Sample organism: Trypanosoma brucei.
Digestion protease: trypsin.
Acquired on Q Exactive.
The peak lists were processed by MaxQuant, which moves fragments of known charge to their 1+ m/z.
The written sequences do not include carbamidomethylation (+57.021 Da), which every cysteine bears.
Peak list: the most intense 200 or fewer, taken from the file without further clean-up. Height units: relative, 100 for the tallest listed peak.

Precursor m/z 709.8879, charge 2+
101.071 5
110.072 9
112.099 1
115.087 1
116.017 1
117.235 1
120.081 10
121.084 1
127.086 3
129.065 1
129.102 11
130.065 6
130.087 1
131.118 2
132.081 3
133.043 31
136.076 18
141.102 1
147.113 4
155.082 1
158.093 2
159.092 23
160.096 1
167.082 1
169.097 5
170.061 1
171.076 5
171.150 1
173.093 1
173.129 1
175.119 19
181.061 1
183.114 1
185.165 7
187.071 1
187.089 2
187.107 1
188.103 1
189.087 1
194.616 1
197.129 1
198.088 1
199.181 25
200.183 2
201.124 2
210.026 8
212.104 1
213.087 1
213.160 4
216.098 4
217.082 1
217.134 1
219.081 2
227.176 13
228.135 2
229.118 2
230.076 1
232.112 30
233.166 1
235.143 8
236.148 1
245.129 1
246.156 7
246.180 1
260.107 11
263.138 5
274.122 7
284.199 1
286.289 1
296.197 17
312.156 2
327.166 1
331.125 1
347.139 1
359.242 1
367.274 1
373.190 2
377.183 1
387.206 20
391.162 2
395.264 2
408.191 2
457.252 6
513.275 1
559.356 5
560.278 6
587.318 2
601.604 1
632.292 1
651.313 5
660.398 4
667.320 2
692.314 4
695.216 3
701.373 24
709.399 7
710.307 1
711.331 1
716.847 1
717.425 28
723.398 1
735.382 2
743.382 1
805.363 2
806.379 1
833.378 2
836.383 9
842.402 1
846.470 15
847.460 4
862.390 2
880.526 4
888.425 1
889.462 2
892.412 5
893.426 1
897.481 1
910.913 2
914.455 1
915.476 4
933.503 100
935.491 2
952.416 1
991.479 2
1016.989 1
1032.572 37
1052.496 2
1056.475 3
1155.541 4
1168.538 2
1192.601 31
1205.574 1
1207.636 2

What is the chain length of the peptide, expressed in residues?
Peptide length = 13 residues.

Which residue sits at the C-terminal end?
Arginine, R.

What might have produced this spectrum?
LLCVSEGTSIIAR 99%

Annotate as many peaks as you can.
175.12 (y1+), 246.16 (y2+), 359.24 (y3+), 559.36 (y5+), 660.40 (y6+), 717.43 (y7+), 846.47 (y8+), 933.50 (y9+), 1032.57 (y10+), 1192.60 (y11+), 227.18 (b2+), 387.21 (b3+), 158.09 (y1-NH3+), 842.40 (b8-H2O+), 199.18 (a2+), 701.37 (precursor-NH3++), 169.10 (int VS-H2O), 171.08 (int TS-H2O), 173.13 (int SI-CO), 183.11 (int SI-H2O), 187.07 (int EG), 187.11 (int VS), 189.09 (int TS), 201.12 (int SI), 217.08 (int SE), 232.11 (int CV-CO), 260.11 (int CV), 274.12 (int LC), 347.14 (int CVS), 373.19 (int LCV), 133.04 (imm C(cam)), 200.18 (a2+ isotope)

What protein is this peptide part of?
Uncharacterized protein (Tb03.30P12.1130, Q57ZA1), residues 32 to 44.

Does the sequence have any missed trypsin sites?
No site was missed.

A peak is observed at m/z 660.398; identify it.
m/z: 660.398 | Ion: y6+ | Description: the last 6 residues (TSIIAR), charge 1+